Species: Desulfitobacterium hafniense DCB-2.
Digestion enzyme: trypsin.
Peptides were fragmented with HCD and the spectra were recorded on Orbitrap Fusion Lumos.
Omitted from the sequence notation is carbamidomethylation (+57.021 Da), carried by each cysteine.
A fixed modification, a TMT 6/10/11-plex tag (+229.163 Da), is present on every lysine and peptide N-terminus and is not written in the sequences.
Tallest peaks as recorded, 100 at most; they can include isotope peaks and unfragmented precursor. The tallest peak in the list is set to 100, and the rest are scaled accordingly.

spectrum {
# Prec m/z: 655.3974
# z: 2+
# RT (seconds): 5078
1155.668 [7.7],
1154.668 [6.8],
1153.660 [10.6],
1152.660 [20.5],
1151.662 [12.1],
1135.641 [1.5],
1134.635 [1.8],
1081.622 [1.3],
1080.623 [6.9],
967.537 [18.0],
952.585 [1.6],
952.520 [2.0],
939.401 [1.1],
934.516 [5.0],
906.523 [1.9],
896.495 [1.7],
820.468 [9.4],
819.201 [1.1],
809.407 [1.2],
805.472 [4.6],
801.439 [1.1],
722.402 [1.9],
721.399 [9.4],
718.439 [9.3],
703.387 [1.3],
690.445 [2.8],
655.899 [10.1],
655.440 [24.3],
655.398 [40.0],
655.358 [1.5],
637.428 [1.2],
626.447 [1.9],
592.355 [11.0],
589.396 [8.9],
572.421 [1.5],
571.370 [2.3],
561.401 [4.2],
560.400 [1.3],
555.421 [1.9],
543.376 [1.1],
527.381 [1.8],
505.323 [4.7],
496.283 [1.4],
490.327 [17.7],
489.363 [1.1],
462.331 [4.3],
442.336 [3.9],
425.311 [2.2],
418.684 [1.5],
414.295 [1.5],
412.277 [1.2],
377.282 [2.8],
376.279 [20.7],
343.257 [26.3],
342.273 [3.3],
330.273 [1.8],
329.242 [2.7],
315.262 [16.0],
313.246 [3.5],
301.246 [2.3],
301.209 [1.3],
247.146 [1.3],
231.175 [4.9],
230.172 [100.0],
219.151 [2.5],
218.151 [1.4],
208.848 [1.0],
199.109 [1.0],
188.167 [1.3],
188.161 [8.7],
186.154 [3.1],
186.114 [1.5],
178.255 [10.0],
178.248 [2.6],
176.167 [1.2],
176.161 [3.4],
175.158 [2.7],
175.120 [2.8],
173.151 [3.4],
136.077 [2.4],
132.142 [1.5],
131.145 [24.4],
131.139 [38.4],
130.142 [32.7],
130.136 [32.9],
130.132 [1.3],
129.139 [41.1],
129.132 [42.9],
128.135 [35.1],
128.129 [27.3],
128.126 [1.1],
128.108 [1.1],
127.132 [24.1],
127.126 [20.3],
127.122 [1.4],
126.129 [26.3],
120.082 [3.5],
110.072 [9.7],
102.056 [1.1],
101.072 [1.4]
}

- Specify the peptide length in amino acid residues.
  Peptide length = 7 residues.

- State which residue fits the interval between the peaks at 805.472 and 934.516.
  Observed 129.044, residue mass 129.043, matched to glutamate (E).

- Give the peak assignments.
  imm. E at 102.06, imm. F at 120.08, reporter at 126.13, reporter at 127.12, reporter at 127.13, reporter at 127.13, reporter at 128.13, reporter at 128.13, reporter at 128.14, reporter at 129.13, reporter at 129.14, reporter at 130.13, reporter at 130.14, reporter at 130.14, reporter at 131.14, reporter at 131.15, reporter isotope at 132.14, whole tag at 230.17, whole tag isotope at 231.18, a(1) at 315.26, b(1) at 343.26, y(1) at 376.28, y(1) isotope at 377.28, a(2) at 462.33, b(2) at 490.33, y(2) at 505.32, a(3) at 561.40, b(3) at 589.40, y(3) at 592.36, prec++ at 655.40, prec++ isotope at 655.90, a(4) at 690.45, y(4)-H2O at 703.39, b(4) at 718.44, y(4) at 721.40, y(4) isotope at 722.40, b(5) at 805.47, y(5) at 820.47, a(6) at 906.52, b(6) at 934.52, y(6) at 967.54

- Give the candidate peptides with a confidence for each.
  1) LFVESEK: 0.99

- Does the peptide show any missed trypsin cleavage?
  No site was missed.

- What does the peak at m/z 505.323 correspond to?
  The ion observed at m/z 505.323 is y(2). It represents the last 2 residues (EK), charge 1+.

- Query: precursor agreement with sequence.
  The m/z calculates to 655.3920, so the error is +8.2 ppm.

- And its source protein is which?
  histidine kinase (Dhaf_4625, B8FXM5), residues 267 to 273.